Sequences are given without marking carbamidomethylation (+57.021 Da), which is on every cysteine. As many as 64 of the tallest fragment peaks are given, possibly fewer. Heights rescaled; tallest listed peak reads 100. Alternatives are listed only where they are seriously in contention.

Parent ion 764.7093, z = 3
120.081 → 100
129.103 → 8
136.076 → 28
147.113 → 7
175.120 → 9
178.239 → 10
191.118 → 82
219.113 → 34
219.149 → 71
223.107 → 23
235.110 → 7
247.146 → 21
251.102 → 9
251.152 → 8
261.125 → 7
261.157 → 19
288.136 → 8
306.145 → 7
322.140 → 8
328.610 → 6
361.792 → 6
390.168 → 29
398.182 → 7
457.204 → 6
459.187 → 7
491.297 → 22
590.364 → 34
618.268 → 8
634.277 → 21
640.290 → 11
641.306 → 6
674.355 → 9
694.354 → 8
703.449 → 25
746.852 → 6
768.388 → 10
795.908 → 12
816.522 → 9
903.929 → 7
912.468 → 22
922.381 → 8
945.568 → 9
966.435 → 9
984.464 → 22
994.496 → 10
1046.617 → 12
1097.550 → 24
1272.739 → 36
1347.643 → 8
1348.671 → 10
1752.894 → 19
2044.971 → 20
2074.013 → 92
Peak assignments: y1 at 147.113; y2 at 261.157; y5 at 640.290; y6 at 768.388; y8 at 984.464; y9 at 1097.550; y11 2+ at 674.355; y14 at 1752.894; y15 2+ at 912.468; y17 at 2074.013; b2 at 219.113; b3 at 306.145; y1-H2O at 129.103; b3-H2O at 288.136; a2 at 191.118; internal SY-CO at 223.107; internal FS at 235.110; internal SY at 251.102; internal HL at 251.152; internal SYA at 322.140; Imm-F at 120.081; Imm-Y at 136.076
ID: AFSYAYLEHLLTDKSEYNK [0.99]
Share of listed intensity explained: 55%
Bond coverage: 11 of 18
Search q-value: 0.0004
Order not shown by the fragments: A1-F2, Y6-E8, H9-L10, T12-D13, S15-Y17

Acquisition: The study covers Spodoptera frugiperda and Trichoplusia ni. Sample details: strain: High Five; material: cells; extract: tryptic peptides, high pH reversed-phase prefractionated; method: MaxQuant Andromeda peak list, HCD FTMS. Protease for the digest: trypsin. These are deconvoluted peaks, so an ion of higher charge, the precursor included, can appear at its 1+ m/z.